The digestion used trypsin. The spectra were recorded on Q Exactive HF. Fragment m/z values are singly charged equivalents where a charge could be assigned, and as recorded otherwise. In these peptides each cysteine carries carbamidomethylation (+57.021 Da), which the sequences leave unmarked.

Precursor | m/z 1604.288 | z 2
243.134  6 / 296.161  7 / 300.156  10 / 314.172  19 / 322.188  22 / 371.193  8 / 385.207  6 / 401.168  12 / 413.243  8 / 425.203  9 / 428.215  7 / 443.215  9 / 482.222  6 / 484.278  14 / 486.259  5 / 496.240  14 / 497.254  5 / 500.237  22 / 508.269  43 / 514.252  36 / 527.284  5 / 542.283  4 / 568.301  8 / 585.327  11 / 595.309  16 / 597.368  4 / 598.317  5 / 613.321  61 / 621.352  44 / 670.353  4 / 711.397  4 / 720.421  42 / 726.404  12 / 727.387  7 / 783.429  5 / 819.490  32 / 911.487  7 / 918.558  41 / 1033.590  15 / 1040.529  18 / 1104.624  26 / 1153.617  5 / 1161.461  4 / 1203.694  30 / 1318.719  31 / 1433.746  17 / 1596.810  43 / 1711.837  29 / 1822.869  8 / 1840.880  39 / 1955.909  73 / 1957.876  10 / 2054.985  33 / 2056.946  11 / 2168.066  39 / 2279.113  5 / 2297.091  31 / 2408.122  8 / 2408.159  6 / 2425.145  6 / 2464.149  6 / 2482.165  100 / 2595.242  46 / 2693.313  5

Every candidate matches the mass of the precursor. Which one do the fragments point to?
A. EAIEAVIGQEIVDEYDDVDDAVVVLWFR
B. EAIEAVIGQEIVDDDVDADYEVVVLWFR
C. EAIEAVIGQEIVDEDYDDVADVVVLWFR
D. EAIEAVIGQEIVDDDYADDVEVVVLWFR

The peptide is EAIEAVIGQEIVDEDYDDVADVVVLWFR (C). In terms of matched b and y ions, the counts are 27 for A, 23 for B, 29 for C and 23 for D.

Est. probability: 99%
Fragment assignments:
* 243.134 = internal-IE
* 296.161 = b3-H2O
* 300.156 = internal-EAV
* 314.172 = b3
* 322.188 = y2
* 371.193 = internal-QEI
* 385.207 = internal-AIEA
* 401.168 = internal-DDVA
* 413.243 = internal-IEAV
* 425.203 = b4-H2O
* 428.215 = internal-IGQE
* 443.215 = b4
* 486.259 = a5
* 496.240 = b5-H2O
* 508.269 = y3
* 514.252 = b5
* 585.327 = a6
* 595.309 = b6-H2O
* 613.321 = b6
* 621.352 = y4
* 720.421 = y5
* 726.404 = b7
* 783.429 = b8
* 819.490 = y6
* 911.487 = b9
* 918.558 = y7
* 1033.590 = y8
* 1040.529 = b10
* 1104.624 = y9
* 1153.617 = b11
* 1203.694 = y10
* 1318.719 = y11
* 1433.746 = y12
* 1596.810 = y13
* 1711.837 = y14
* 1822.869 = y15-H2O
* 1840.880 = y15
* 1955.909 = y16
* 2054.985 = y17
* 2168.066 = y18
* 2279.113 = y19-H2O
* 2297.091 = y19
* 2408.122 = y20-NH3
* 2425.145 = y20
* 2482.165 = y21